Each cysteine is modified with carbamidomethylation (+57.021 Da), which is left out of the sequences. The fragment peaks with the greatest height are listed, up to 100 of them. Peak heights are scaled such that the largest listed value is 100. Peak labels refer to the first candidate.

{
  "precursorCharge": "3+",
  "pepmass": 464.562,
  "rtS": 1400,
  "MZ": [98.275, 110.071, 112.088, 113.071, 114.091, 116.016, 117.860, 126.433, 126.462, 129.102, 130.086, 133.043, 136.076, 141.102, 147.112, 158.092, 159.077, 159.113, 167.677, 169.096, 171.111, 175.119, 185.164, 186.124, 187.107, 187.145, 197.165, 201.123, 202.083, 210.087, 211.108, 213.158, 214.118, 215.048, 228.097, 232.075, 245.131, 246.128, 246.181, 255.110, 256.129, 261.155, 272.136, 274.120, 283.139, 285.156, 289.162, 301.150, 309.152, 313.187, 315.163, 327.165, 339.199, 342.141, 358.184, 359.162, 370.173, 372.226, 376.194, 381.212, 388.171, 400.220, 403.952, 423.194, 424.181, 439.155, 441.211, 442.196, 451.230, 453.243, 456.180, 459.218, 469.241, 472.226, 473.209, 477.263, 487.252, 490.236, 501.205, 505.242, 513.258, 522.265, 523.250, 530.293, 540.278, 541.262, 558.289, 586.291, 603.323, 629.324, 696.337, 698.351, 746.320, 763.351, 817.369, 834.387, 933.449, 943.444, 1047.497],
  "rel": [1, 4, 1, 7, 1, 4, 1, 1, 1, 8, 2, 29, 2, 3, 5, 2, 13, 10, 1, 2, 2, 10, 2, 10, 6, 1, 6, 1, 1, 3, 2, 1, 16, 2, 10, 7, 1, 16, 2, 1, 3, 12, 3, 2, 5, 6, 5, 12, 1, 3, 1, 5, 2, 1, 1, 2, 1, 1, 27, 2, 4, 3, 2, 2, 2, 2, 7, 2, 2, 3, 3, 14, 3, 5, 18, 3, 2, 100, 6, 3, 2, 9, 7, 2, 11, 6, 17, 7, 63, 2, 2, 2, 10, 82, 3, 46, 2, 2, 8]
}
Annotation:
175.119 → y1 +R
289.162 → y2 +N
376.194 → y3 +S
490.236 → y4 +N
603.323 → y5 +I
763.351 → y6 +C
834.387 → y7 +A
933.449 → y8 +V
1047.497 → y9 +N
159.077 → b2 +AS
459.218 → b5 +SVN
558.289 → b6 +V
629.324 → b7 +A
158.092 → y1-NH3
272.136 → y2-NH3
358.184 → y3-H2O
359.162 → y3-NH3
472.226 → y4-H2O
473.209 → y4-NH3
586.291 → y5-NH3
746.320 → y6-NH3
817.369 → y7-NH3
228.097 → b3-H2O
327.165 → b4-H2O
441.211 → b5-H2O
442.196 → b5-NH3
540.278 → b6-H2O
541.262 → b6-NH3
530.293 → a6
696.337 → parent^2
159.113 → internal SV-CO
169.096 → internal SV-H2O
171.111 → internal VA
186.124 → internal VN-CO
187.107 → internal SV
202.083 → internal NS
214.118 → internal VN
232.075 → internal AC
246.128 → internal CI-CO
274.120 → internal CI
283.139 → internal SVN-H2O
285.156 → internal NVA
301.150 → internal SVN
313.187 → internal VNV
315.163 → internal INS
400.220 → internal SVNV
112.088 → imm R-NH3
133.043 → imm C(cam)
Candidate: ASSVNVACINSNR, 99%
Molecular formula: C54H94N20O21S; Calculated mass: 1390.6623 Da; Neutral mass: 1390.664 Da; Order not fixed by the main ion series: A1-S2, S3-V4

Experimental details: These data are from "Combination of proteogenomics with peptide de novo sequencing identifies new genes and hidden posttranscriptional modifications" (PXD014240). The sample is from Sordaria macrospora. Recorded for this sample: strain: R19027 (wild type); genotype: wild type; genome: PRJNA391581; material: mycelium; time: 7 days; medium: BMM liquid medium; method: trypsin digestion, pH 8. The proteins had been digested by trypsin.